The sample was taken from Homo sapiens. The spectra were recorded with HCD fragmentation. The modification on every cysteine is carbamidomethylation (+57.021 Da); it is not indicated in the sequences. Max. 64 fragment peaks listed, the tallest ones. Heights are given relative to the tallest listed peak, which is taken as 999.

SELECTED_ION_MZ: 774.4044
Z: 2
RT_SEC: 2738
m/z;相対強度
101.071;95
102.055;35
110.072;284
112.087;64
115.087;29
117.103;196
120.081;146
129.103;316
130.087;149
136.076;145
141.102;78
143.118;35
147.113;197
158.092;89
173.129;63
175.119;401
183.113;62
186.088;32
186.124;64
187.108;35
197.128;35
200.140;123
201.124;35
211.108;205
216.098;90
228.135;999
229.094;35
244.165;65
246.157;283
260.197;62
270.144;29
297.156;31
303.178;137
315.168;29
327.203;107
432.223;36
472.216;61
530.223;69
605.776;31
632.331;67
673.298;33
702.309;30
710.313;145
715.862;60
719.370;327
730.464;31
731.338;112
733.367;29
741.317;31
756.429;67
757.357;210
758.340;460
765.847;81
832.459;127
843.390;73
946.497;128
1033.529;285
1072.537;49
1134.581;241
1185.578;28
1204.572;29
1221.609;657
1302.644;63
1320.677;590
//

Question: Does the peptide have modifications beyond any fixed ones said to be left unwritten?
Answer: No, nothing to report.

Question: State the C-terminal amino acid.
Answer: Arginine (R)

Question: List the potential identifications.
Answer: {"VQVSTSNISSLEGAR": "firm"}

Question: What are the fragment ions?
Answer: [(228.135, "b2"), (1221.609, "y12"), (1320.677, "y13"), (175.119, "y1"), (719.370, "y7"), (1033.529, "y10"), (246.157, "y2"), (1134.581, "y11"), (211.108, "b2-NH3"), (303.178, "y3"), (946.497, "y9"), (832.459, "y8"), (200.140, "a2"), (327.203, "b3"), (101.071, "imm. Q"), (158.092, "y1-NH3"), (632.331, "y6"), (112.087, "imm. R-NH3"), (1302.644, "b13"), (173.129, "int(IS-CO)"), (183.113, "int(IS-H2O)"), (715.862, "y14-H2O++"), (432.223, "y4"), (201.124, "int(IS)"), (102.055, "imm. E"), (187.108, "int(VS)"), (297.156, "int(QVS-H2O)"), (1204.572, "y12-NH3"), (315.168, "int(QVS)")]

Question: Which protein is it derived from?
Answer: Fatty acid synthase (FASN, P49327), residues 1939 to 1953.

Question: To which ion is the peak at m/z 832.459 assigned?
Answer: m/z 832.459 is assigned as y8, that is, the last 8 residues (ISSLEGAR), charge 1+.

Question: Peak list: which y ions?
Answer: y1, y2, y3, y4, y6, y7, y8, y9, y10, y11, y12 and y13.

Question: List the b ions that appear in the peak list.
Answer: b2, b3 and b13.